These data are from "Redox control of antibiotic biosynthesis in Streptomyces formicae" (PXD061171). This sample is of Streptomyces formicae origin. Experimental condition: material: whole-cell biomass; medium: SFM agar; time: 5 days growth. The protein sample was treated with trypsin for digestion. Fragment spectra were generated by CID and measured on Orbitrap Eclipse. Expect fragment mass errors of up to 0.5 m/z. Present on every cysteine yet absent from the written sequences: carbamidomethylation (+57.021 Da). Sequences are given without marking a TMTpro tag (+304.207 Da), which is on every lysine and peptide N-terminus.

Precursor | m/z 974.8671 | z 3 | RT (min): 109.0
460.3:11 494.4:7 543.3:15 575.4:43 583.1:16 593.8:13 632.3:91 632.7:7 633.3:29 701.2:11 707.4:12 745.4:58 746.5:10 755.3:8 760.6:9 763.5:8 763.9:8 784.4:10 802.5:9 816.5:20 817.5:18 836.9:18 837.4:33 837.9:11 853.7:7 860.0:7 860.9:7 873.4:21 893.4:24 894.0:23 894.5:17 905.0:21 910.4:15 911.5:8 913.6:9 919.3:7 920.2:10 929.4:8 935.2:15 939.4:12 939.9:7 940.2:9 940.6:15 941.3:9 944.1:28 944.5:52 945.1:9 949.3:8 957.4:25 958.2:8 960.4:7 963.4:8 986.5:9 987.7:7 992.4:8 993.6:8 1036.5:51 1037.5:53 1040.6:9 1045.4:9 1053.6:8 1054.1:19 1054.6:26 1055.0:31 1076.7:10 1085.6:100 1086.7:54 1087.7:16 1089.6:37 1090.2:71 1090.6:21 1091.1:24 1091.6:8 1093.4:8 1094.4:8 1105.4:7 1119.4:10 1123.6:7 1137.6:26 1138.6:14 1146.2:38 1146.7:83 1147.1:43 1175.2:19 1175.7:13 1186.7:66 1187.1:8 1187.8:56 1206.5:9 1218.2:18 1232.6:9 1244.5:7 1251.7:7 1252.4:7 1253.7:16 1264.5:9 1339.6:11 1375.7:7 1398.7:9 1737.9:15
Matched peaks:
| m/z | ion |
|---|---|
| 460.3 | y4 |
| 632.3 | y6 +GD |
| 745.4 | y7 +I |
| 816.5 | y8 +A |
| 1036.5 | y10 +GY |
| 1137.6 | y11 +T |
| 919.3 | y17 2+ |
| 575.4 | b4 |
| 760.6 | b7 +GAG |
| 873.4 | b8 +L |
| 986.5 | b9 +L |
| 1085.6 | b10 +V |
| 1186.7 | b11 +T |
| 707.4 | b13 2+ +PE |
| 763.5 | b14 2+ +L |
| 837.4 | b15 2+ +F |
| 893.4 | b16 2+ +L |
| 944.5 | b17 2+ +T |
| 1054.6 | b19 2+ +GY |
| 1089.6 | b20 2+ +A |
| 860.0 | y16-H2O 2+ |
| 935.2 | b17-H2O 2+ |
| 1146.2 | y22 2+ or b21 2+ |
| 1232.6 | y12-H2O or b23 2+ |
| 746.5 | y7 isotope |
| 1086.7 | b10 isotope |
| 1138.6 | y11 isotope |
Suggested sequence: AAGAGAGLLVTPELFLTGYAIGDDVAR, probability 90%
PTMs: only the fixed ones; Error: -1.0 ppm; Bond coverage: 15 of 26; Source protein: 5-aminopentanamidase (KY5_1237c, A0A291Q425); Organism: Streptomyces formicae; Order not fixed by the main ion series: A1-A4, G5-G7, P12-E13, G18-Y19, G22-D23, D24-R27